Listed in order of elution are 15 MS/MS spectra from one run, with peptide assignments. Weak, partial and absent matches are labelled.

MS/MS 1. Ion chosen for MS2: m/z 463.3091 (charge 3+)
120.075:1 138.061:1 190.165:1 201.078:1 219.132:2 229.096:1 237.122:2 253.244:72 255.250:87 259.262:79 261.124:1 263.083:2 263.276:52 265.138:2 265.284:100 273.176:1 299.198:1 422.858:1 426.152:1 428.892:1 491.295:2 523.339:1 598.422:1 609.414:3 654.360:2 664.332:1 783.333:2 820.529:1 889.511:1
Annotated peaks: none made
Potential peptides: none found

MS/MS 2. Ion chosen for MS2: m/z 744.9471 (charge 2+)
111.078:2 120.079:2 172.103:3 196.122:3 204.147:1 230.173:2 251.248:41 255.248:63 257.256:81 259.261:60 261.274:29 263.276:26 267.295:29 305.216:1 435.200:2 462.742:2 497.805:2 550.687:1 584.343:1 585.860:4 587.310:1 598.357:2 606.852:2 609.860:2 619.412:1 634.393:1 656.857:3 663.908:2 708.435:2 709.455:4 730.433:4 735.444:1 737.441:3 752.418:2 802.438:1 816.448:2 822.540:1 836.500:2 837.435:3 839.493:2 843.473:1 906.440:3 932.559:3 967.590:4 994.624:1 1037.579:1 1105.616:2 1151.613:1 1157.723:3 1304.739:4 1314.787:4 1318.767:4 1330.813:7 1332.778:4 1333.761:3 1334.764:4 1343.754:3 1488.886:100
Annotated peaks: none made
Potential peptides: unassigned

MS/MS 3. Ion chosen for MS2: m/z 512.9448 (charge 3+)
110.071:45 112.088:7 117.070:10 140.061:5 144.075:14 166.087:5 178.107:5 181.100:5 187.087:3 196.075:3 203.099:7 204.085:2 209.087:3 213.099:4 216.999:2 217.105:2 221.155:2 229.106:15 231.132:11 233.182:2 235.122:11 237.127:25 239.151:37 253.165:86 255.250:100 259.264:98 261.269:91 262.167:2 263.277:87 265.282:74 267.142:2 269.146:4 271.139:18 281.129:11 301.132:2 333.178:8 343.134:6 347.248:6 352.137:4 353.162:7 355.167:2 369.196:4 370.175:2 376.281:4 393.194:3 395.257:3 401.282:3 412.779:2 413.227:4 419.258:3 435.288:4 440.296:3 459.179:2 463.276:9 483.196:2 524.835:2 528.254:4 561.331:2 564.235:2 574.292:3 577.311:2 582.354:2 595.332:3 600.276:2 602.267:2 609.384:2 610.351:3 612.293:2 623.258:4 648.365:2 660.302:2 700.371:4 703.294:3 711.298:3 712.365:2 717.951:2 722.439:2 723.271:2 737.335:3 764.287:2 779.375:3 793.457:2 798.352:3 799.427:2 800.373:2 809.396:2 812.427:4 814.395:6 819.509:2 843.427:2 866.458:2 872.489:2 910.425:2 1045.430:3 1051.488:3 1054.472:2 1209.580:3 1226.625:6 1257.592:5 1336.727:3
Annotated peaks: none made
Potential peptides: unknown

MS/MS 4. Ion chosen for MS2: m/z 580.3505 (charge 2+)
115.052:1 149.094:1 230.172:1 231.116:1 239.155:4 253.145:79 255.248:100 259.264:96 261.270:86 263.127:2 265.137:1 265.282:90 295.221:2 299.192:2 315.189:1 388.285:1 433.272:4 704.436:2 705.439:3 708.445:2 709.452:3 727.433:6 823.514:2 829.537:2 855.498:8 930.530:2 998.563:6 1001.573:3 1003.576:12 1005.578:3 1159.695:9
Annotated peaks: none made
Potential peptides: no confident match

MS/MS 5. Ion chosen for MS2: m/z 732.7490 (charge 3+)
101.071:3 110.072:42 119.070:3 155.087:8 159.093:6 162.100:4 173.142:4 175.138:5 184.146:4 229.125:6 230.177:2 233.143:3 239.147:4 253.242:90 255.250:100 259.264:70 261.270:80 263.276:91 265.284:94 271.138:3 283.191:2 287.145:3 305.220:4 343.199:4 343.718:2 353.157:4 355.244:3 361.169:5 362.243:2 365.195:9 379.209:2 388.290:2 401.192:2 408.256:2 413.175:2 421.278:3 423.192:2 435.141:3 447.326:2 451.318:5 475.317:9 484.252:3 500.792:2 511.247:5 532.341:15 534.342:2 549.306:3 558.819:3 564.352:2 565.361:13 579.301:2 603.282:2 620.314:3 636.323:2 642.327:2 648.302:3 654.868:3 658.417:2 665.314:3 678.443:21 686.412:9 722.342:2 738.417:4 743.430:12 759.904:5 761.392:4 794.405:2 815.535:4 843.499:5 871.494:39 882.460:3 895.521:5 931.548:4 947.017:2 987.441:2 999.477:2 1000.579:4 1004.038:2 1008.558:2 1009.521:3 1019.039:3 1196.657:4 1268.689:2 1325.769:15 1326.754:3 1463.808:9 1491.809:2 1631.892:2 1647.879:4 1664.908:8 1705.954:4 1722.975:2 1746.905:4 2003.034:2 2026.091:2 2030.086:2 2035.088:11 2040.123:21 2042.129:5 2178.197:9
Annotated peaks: none made
Potential peptides: not identified

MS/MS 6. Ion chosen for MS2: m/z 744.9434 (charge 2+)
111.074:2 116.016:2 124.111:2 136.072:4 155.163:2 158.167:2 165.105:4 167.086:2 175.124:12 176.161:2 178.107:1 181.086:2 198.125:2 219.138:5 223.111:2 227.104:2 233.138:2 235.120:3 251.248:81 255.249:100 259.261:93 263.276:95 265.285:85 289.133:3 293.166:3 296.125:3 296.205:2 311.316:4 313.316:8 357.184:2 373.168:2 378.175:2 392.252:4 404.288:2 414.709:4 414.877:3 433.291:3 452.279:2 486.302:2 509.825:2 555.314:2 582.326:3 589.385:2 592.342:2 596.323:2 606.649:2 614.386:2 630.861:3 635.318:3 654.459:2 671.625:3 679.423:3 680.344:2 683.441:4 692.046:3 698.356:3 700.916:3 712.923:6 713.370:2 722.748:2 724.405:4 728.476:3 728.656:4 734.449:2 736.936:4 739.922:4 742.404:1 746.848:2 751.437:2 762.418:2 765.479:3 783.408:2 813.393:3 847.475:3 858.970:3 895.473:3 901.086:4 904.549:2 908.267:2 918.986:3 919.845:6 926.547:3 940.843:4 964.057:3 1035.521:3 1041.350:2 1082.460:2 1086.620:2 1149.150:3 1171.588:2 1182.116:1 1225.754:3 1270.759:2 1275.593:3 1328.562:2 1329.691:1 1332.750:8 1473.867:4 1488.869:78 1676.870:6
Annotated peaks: none made
Potential peptides: no peptide assigned

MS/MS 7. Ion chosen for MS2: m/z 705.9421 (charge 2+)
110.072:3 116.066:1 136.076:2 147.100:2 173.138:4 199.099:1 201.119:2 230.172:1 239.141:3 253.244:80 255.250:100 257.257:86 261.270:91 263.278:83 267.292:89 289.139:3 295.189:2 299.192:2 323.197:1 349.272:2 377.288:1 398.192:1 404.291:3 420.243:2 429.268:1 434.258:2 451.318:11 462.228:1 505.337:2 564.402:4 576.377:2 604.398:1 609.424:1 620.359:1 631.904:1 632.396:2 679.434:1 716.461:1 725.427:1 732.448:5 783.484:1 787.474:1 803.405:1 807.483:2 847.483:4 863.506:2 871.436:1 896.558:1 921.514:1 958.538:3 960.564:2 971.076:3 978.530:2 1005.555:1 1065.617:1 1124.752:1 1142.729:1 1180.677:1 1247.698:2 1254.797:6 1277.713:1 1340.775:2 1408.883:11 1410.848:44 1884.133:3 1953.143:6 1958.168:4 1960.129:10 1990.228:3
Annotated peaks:
451.318 → y1
564.402 → y2
604.398 → b3
679.434 → y3
732.448 → b4
807.483 → y4
847.483 → b5
960.564 → b6
Potential peptides:
  [TMTpro]-SLVQDLK[TMTpro] 70%

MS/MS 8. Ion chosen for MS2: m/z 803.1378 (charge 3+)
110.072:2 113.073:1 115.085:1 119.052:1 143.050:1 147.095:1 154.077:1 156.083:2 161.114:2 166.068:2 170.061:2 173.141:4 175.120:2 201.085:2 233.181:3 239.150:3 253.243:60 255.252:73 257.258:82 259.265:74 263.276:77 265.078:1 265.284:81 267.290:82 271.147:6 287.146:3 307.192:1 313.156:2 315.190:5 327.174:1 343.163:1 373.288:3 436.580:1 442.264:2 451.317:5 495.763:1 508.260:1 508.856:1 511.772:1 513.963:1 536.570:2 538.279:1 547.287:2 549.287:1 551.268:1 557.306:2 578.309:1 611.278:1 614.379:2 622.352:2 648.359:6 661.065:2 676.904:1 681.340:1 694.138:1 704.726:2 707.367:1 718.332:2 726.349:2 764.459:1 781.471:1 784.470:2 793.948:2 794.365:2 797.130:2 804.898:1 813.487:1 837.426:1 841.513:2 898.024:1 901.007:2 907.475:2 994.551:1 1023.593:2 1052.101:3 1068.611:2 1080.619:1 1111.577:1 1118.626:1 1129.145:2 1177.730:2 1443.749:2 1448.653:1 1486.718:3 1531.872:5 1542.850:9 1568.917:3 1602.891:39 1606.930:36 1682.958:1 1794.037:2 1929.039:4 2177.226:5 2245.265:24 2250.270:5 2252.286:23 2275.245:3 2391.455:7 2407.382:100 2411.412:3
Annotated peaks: none made
Potential peptides: unknown

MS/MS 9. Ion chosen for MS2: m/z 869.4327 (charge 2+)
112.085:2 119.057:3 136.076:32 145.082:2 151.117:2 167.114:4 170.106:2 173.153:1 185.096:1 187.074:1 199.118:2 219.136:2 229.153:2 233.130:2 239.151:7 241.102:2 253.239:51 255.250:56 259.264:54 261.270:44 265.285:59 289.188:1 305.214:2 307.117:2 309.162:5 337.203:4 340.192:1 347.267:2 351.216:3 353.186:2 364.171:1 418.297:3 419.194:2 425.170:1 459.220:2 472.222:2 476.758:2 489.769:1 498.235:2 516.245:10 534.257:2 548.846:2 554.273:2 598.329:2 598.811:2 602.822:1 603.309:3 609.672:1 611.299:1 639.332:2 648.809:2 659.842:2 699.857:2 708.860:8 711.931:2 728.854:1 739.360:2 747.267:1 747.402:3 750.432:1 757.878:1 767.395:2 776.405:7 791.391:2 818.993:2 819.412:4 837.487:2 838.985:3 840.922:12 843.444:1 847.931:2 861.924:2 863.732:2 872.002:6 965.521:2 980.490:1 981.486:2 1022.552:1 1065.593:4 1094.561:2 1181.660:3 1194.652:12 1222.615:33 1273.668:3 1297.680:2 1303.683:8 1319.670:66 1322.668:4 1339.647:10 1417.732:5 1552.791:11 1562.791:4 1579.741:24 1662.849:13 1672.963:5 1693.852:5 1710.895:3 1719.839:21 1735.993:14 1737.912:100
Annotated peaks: none made
Potential peptides: unidentified

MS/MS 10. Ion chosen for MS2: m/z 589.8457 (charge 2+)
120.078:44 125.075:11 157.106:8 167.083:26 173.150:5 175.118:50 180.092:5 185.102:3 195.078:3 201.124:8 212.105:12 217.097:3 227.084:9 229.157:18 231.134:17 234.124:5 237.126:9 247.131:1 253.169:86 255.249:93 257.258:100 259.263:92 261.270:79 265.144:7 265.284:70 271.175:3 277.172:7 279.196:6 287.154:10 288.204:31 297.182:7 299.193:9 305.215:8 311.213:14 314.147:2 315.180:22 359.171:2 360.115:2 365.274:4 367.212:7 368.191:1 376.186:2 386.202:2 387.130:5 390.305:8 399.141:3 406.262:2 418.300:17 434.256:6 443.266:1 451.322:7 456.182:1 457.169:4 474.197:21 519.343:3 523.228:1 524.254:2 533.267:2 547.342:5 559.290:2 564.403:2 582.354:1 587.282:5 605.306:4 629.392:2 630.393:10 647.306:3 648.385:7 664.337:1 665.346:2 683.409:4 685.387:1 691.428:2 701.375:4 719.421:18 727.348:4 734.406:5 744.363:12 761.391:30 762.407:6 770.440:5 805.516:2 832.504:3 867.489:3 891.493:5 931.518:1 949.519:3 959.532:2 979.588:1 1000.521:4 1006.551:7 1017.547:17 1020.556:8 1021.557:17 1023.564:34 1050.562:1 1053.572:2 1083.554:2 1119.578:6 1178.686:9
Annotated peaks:
120.078 → immonium F
157.106 → y1-H2O
175.118 → y1
271.175 → y2-NH3
288.204 → y2
305.215 → whole tag
386.202 → y3-NH3
390.305 → a1
418.300 → b1
533.267 → y4-NH3
629.392 → b3
647.306 → y5-NH3
664.337 → y5
744.363 → y6-NH3
761.391 → y6
891.493 → b5
1178.686 → precursor
Potential peptides:
  [TMTpro]-IPNFDIR 35%
Probably co-isolated: [TMTpro]-EITALAPSTMK[TMTpro] (3+, m/z 590.68): y1 451.322, b2 547.342, y2 582.354, b3 648.385, y3 683.409, b4 719.421, y4 770.440, b5 832.504, y5 867.489

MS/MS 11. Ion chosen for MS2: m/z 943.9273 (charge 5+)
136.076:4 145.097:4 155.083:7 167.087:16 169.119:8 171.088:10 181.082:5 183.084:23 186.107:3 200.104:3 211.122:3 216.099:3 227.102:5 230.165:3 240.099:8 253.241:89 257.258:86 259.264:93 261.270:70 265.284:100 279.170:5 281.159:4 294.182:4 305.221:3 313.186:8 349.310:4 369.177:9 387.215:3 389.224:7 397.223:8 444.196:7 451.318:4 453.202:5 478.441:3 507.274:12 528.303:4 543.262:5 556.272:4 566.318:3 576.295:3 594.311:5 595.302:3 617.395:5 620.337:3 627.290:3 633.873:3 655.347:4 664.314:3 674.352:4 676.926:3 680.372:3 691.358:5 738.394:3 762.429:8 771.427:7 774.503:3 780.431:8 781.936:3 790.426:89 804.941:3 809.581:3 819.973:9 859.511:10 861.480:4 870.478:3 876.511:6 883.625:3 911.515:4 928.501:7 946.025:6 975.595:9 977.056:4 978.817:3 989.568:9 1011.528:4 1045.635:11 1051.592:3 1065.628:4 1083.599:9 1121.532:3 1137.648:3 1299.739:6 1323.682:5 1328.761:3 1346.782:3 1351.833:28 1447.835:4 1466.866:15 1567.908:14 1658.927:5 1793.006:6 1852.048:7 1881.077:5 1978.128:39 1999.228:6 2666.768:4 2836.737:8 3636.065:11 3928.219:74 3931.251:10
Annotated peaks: none made
Potential peptides: no peptide assigned
Some peaks fit a peptide that may have been co-isolated: [TMTpro]-SDSPVPPVPTSTGPK[TMTpro]PSTTSIVPELATDPELEK[TMTpro]K[TMTpro] (5+, m/z 944.54): y1 451.318, b2 507.274, b4 691.358, b5 790.426, y2 883.625, b8 1083.599, y7 1466.866, y11 1881.077, y12 1978.128, y26 3636.065

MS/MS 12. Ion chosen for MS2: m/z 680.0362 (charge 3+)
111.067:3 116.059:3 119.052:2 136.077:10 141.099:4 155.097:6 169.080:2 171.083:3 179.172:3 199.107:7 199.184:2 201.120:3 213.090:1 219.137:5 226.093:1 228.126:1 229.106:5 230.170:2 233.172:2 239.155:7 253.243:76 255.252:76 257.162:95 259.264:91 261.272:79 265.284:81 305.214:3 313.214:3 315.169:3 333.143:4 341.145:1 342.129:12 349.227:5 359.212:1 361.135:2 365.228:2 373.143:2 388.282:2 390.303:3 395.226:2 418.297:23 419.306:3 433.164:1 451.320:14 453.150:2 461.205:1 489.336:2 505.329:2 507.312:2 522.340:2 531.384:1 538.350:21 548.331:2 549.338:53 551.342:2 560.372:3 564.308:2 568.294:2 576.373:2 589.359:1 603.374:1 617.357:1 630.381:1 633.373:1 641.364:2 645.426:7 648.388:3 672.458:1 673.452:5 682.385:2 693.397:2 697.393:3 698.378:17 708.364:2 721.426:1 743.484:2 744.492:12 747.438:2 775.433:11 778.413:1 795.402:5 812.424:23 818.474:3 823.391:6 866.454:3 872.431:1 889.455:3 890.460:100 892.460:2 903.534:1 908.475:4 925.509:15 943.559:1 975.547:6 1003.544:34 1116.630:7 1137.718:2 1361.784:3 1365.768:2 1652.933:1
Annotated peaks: none made
Potential peptides: none found

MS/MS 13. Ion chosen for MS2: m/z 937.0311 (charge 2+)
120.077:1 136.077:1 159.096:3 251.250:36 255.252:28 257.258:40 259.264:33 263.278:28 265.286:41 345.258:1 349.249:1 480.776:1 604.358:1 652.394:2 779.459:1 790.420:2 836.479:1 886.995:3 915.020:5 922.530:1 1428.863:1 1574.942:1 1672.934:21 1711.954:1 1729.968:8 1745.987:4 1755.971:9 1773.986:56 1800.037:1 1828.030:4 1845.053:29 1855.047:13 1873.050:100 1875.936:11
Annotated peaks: none made
Potential peptides: no reliable match

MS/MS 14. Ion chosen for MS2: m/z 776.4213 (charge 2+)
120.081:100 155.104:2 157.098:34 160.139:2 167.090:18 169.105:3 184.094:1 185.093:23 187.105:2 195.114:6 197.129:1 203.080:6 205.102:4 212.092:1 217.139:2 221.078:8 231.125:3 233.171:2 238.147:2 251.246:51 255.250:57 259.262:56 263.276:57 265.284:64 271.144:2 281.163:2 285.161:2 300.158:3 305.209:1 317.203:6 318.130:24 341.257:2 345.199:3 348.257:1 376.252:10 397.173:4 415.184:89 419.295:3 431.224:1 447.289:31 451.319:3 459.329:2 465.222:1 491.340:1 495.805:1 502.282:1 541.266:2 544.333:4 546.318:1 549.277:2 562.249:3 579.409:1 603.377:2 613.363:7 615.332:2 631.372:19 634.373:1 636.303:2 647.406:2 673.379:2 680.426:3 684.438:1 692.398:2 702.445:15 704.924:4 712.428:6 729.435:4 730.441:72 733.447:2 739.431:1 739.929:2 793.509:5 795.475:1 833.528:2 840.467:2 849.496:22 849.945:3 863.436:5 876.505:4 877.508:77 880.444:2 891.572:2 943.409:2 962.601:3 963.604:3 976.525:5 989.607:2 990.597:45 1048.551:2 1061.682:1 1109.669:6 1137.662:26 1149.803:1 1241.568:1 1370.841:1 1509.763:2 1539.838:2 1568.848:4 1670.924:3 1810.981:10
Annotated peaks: none made
Potential peptides: unidentified

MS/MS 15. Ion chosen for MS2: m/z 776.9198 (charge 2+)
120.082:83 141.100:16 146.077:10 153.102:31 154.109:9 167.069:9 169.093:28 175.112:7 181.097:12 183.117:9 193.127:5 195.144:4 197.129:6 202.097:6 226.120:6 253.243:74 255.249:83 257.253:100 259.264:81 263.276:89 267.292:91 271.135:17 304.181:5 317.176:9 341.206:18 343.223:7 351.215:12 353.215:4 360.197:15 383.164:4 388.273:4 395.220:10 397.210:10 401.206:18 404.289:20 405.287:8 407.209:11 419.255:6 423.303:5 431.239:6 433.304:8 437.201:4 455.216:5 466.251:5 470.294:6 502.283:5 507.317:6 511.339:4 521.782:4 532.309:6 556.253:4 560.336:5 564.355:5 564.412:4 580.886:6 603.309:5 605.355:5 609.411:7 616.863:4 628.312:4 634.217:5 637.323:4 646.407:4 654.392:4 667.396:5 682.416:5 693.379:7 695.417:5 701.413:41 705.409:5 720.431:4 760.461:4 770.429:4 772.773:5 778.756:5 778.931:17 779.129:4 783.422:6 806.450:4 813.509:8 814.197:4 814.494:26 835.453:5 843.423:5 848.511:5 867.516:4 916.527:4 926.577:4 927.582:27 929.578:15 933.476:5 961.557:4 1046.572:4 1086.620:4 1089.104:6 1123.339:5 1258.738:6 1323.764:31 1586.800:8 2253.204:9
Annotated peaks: none made
Potential peptides: no reliable match

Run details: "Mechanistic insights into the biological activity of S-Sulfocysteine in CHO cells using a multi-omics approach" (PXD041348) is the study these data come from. The material is from Cricetulus griseus. Digestion was done with trypsin. Instrument | timsTOF Pro.